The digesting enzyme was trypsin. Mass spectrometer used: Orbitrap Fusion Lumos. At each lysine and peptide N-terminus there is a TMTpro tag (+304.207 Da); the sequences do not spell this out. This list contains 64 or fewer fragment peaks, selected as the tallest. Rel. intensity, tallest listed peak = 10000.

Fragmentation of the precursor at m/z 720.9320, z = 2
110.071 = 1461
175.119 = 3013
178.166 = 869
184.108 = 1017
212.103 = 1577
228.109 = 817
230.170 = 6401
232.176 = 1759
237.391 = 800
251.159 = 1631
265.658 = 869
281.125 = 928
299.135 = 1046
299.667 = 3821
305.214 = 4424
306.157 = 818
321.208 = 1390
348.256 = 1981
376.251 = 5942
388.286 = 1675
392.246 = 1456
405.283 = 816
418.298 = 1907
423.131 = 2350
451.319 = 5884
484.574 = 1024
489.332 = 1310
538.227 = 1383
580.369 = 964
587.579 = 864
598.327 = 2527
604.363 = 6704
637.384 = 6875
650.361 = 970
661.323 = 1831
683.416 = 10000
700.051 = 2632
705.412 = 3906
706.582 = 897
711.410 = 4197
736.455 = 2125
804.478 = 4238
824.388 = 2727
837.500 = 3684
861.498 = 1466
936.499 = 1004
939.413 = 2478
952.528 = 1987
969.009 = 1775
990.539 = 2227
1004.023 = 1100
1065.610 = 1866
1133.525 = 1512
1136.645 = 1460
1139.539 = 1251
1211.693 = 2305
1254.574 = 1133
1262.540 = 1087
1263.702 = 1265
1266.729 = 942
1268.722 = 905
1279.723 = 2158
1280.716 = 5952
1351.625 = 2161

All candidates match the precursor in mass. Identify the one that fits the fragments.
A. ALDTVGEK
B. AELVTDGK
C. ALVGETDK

Result: A, ALDTVGEK.

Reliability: 99%
Matched peaks: {"451.319": "y1", "637.384": "y3", "736.455": "y4", "837.500": "y5", "952.528": "y6", "1065.610": "y7", "376.251": "b1", "489.332": "b2", "604.363": "b3", "705.412": "b4", "804.478": "b5", "861.498": "b6", "990.539": "b7", "348.256": "a1", "305.214": "whole tag"}